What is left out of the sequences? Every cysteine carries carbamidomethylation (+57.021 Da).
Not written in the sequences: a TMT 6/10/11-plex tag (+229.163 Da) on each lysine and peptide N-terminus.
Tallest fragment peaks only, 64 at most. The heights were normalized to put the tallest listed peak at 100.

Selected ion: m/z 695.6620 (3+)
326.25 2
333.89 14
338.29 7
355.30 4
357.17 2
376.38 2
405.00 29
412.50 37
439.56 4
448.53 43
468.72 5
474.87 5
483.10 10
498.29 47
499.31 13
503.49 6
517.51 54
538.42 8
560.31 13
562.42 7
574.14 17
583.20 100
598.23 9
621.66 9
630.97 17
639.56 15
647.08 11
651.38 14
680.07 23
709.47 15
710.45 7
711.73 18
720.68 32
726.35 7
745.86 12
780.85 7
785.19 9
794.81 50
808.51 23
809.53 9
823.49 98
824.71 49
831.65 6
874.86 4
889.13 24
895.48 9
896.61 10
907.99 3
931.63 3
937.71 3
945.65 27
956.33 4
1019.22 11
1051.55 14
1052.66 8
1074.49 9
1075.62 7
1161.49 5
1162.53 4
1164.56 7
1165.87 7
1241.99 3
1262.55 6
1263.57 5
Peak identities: 338.29: y2 +YR | 498.29: y3 +C | 726.35: y5 +DI | 823.49: y6 +P | 412.50: y6^2+ | 468.72: y7^2+ +L | 639.56: y10^2+ +SS(ph)S | 562.42: b3 +GFQ | 709.47: b4 +F | 808.51: b5 +V | 405.00: b5^2+ | 895.48: b6 +S | 448.53: b6^2+ | 1262.55: b9 +S(ph)SL | 794.81: b12^2+ +PDI | 503.49: y8-H2O^2+ | 483.10: b7-H3PO4^2+ | 1051.55: b8-H3PO4 | 1164.56: b9-H3PO4 | 583.20: b9-H3PO4^2+ | 745.86: b12-H3PO4^2+ | 499.31: y3 13C | 710.45: b4 13C | 809.53: b5 13C | 1052.66: b8-H3PO4 13C | 1263.57: b9 13C
ID: GFQFVSS(ph)SLPDICYR [50%] / GFQFVSSS(ph)LPDICYR [40%] / GFQFVS(ph)SSLPDICYR [5%]
Localization is not certain.
Organism: Homo sapiens; Neutral mass: 2083.964 Da

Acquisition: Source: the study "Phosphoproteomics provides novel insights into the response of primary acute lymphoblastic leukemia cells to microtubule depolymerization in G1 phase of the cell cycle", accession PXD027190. Sample organism: Homo sapiens. Sample details: strain: ALL-5 primary acute lymphoblastic leukemia cells; material: cells (G1 phase, elutriated); health: acute lymphoblastic leukemia; medium: Iscove's Modified Dulbecco's Medium with supplements; extract: phosphopeptide enriched (TiO2 and Fe-NTA). Digested with trypsin. Analysis was carried out on Orbitrap Fusion Lumos. Fragment m/z values are accurate only to about 0.5.